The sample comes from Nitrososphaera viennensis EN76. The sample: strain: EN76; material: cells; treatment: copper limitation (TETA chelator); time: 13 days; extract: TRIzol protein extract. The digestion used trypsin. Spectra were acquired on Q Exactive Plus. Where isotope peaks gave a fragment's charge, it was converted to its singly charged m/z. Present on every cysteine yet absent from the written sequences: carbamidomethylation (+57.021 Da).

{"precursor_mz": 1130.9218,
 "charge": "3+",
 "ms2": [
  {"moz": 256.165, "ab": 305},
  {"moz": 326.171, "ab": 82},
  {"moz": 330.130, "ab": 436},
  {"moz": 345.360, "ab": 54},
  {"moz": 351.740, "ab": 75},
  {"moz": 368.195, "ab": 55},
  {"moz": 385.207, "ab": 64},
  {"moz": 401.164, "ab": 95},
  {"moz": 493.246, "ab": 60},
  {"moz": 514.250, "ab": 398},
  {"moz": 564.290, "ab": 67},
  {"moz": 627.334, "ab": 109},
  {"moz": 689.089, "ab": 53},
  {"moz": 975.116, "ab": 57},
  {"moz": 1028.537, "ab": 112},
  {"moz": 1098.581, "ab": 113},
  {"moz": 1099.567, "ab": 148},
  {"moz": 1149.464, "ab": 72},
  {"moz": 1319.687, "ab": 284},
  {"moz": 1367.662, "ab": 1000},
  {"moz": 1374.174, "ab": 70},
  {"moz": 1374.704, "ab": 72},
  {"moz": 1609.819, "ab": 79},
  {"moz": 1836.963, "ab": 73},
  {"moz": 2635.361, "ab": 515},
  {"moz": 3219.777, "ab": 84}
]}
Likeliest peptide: AIAEEIQPEVIVFDEVLKPSQTYNLASVCK (prob. 0.90)
Molecular formula: C152H244N36O49S | Explained intensity: 60% | Source protein: GTPase HflX (hflX, A0A060HSE7) | Residues: 61-90 | Organism: Nitrososphaera viennensis | Neutral mass: 3389.744 Da | Stretches of unproven order: A1-A3, Q7-I11, V12-D14, E15-K18, P19-L25, S27-K30
Labelled peaks: [(1367.662, "y12"), (330.130, "int(AEE)"), (514.250, "b5"), (256.165, "b3"), (1099.567, "y19^2"), (627.334, "b6"), (326.171, "int(PEV)"), (1836.963, "y16"), (564.290, "y5"), (385.207, "b4"), (493.246, "y4")]